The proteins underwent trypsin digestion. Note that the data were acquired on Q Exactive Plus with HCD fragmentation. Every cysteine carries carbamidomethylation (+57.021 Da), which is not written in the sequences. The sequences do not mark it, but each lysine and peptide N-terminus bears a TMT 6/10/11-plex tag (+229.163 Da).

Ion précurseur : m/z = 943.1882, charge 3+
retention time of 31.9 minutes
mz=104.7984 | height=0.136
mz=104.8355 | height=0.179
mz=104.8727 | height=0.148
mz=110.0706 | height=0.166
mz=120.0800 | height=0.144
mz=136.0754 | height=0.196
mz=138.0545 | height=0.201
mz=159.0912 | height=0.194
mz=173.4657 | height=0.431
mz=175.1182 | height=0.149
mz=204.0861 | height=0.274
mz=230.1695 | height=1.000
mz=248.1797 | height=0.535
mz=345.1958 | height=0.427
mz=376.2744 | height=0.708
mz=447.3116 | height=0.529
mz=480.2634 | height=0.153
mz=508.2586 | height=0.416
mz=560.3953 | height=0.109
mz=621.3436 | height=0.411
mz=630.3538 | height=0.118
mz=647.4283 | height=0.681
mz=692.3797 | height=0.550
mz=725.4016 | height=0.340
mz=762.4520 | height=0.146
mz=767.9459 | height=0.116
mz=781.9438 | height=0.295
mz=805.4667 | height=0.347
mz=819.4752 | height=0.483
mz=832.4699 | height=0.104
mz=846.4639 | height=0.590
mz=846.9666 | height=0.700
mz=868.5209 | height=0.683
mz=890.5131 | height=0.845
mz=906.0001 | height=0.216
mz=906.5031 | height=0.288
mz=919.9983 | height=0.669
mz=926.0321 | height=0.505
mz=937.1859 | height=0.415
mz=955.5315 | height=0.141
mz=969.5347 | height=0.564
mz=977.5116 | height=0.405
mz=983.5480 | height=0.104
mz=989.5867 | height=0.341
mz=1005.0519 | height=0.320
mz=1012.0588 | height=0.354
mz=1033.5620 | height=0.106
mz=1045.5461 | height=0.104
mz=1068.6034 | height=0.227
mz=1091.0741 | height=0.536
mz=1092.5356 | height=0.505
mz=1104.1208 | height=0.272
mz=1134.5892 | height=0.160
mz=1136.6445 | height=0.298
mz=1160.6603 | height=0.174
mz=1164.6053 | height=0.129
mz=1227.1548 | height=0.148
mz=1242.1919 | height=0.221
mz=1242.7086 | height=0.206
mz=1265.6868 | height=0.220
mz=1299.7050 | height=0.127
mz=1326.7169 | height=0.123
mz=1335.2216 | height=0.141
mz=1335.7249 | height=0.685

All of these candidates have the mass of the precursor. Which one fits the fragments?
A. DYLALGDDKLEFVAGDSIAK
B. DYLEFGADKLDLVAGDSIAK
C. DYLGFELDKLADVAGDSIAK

Pick A, DYLALGDDKLEFVAGDSIAK. Matching the b and y ions to the spectrum gives 34 for A, 20 for B and 20 for C.

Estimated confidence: secure
Identified fragments:
- y1, 376.2744
- y2, 447.3116
- y3, 560.3953
- y4, 647.4283
- y5, 762.4520
- y6, 819.4752
- y7, 890.5131
- y8, 989.5867
- y9, 1136.6445
- y10, 1265.6868
- y12++, 868.5209
- y13++, 926.0321
- y14++, 983.5480
- y15++, 1012.0588
- y16++, 1068.6034
- y17++, 1104.1208
- y18++, 1160.6603
- y19++, 1242.1919
- b1, 345.1958
- b2, 508.2586
- b3, 621.3436
- b4, 692.3797
- b5, 805.4667
- b7, 977.5116
- b8, 1092.5356
- b9++, 725.4016
- b10++, 781.9438
- b11++, 846.4639
- b12++, 919.9983
- b13++, 969.5347
- b14++, 1005.0519
- b15++, 1033.5620
- b16++, 1091.0741
- b17++, 1134.5892
- a2, 480.2634
- precursor-H2O+++, 937.1859
- F immonium, 120.0800
- Y immonium, 136.0754
- whole tag, 230.1695
- b11++ iso1, 846.9666